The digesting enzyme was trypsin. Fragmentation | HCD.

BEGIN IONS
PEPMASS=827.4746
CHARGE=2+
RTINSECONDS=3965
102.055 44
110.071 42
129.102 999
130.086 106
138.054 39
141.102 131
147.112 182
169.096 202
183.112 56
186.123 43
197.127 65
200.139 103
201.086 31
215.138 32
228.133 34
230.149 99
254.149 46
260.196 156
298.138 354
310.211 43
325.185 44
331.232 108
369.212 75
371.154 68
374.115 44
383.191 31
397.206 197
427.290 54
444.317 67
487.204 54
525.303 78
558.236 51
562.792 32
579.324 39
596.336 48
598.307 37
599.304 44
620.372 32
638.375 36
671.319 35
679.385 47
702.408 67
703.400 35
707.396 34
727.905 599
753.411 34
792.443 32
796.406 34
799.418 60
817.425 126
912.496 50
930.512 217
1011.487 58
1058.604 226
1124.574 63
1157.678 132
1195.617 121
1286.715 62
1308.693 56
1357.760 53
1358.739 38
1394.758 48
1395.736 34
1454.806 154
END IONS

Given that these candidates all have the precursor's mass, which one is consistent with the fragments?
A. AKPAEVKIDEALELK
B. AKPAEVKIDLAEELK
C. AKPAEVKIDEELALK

(C)

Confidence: 99%
Assignments: 129.10: y1-H2O; 727.91: y13^2; 298.14: int(PAE); 1058.60: y9; 930.51: y8; 169.10: int(PA); 397.21: int(PAEV); 147.11: y1; 260.20: y2; 1454.81: y13; 1157.68: y10; 141.10: int(PA-CO); 817.43: y7; 331.23: y3; 130.09: y1-NH3; 200.14: b2; 525.30: int(PAEVK); 444.32: y4; 702.41: y6; 1286.72: y11; 799.42: y7-H2O; 183.11: b2-NH3; 427.29: y4-NH3; 487.20: int(IDEE); 1357.76: y12; 912.50: y8-H2O; 596.34: b6; 1394.76: b13; 679.39: y12^2; 102.06: Imm-E; 201.09: int(AE)